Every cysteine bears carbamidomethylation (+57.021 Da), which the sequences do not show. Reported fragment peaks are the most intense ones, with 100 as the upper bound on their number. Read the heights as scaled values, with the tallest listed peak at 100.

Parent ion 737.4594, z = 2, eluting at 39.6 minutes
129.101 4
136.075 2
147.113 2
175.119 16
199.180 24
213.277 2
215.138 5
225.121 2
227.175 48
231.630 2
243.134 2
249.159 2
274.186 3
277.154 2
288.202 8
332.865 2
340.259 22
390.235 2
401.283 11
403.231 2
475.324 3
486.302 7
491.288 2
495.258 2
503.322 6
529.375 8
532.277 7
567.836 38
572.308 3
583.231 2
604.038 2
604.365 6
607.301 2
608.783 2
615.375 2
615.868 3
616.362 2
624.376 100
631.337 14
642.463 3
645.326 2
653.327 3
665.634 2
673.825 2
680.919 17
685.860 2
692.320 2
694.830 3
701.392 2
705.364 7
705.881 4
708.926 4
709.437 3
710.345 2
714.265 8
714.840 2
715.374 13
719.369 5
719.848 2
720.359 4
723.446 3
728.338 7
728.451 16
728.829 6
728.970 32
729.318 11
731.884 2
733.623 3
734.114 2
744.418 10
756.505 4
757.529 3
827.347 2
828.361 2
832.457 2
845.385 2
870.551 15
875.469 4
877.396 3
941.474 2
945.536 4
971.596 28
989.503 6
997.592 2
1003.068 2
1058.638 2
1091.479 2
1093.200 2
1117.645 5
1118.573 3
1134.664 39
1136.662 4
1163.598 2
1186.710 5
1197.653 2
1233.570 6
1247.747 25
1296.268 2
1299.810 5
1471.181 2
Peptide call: IIIYTNNLKIIR (prob. 99%)
Precursor error: -2.5 ppm
Cleavages seen: 11 of 11
Stretches of unproven order: none
Ions assigned: 624.376 -> y10²⁺; 227.175 -> b2; 1134.664 -> y9; 567.836 -> y9²⁺; 971.596 -> y8; 1247.747 -> y10; 199.180 -> a2; 340.259 -> b3; 680.919 -> y11²⁺; 175.119 -> y1; 728.451 -> p-H2O²⁺; 870.551 -> y7; 401.283 -> y3; 288.202 -> y2; 529.375 -> y4; 486.302 -> y8²⁺; 503.322 -> b4; 604.365 -> b5; 1186.710 -> b10; 1299.810 -> b11; 1117.645 -> y9-NH3; 945.536 -> b8; 756.505 -> y6; 642.463 -> y5; 615.868 -> y10-NH3²⁺; 475.324 -> a4; 390.235 -> internal IIY; 249.159 -> internal IY-CO; 615.375 -> y10-H2O²⁺; 832.457 -> b7; 491.288 -> internal IIYT; 701.392 -> b6-NH3; 136.075 -> immonium Y; 277.154 -> internal IY

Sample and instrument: How were the ions fragmented? By HCD. The peptides are synthetic standards.